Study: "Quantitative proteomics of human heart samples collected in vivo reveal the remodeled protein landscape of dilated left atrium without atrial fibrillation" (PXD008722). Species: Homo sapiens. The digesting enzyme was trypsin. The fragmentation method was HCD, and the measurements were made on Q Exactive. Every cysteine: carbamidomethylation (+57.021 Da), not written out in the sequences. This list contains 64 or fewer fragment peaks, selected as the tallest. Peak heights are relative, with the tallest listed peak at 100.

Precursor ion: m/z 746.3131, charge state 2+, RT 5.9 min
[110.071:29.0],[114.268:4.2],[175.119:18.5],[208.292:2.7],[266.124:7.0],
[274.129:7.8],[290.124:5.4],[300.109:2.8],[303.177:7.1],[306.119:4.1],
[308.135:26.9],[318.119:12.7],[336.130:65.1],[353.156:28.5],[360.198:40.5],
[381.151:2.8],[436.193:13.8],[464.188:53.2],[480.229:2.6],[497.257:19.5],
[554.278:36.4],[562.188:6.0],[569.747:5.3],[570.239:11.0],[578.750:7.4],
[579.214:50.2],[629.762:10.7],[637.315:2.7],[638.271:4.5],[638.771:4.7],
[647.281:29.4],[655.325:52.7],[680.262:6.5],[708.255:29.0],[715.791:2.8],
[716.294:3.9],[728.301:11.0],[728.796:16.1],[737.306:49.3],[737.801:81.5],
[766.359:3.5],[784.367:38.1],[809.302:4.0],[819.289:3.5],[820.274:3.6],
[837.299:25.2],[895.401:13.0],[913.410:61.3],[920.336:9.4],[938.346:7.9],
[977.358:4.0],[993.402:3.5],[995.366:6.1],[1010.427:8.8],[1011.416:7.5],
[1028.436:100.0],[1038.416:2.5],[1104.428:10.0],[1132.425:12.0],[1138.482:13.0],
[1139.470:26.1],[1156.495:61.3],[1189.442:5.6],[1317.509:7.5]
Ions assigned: y1 175.119, y2 303.177, y3 360.198, y4 497.257, y5 554.278, y6 655.325, y7 784.367, y8 913.410, y9 1028.436, y10 1156.495, y10++ 578.750, y11++ 647.281, b3 336.130, b4 464.188, b5 579.214, b6 708.255, b7 837.299, b8 938.346, b9 995.366, b10 1132.425, b11 1189.442, b12 1317.509, y4-NH3 480.229, y6-H2O 637.315, y7-H2O 766.359, y8-H2O 895.401, y9-H2O 1010.427, y9-NH3 1011.416, y10-H2O 1138.482, y10-NH3 1139.470, y10-H2O++ 569.747, y10-NH3++ 570.239, y11-H2O++ 638.271, y11-NH3++ 638.771, b3-H2O 318.119, b5-NH3 562.188, b7-H2O 819.289, b7-NH3 820.274, b8-H2O 920.336, b9-H2O 977.358, a3 308.135, a4 436.193, a6 680.262, a7 809.302, a10 1104.428, parent-H2O++ 737.306, parent-NH3++ 737.801, int HQ 266.124, int SHQ 353.156, int HQD 381.151, imm(H) 110.071
Possible identities:
* [Gln->pyro-Glu]-QSHQDEETGHGQR (almost certain)
Precursor neutral mass: 1490.612 Da
Order not shown by the fragments: Q1-S2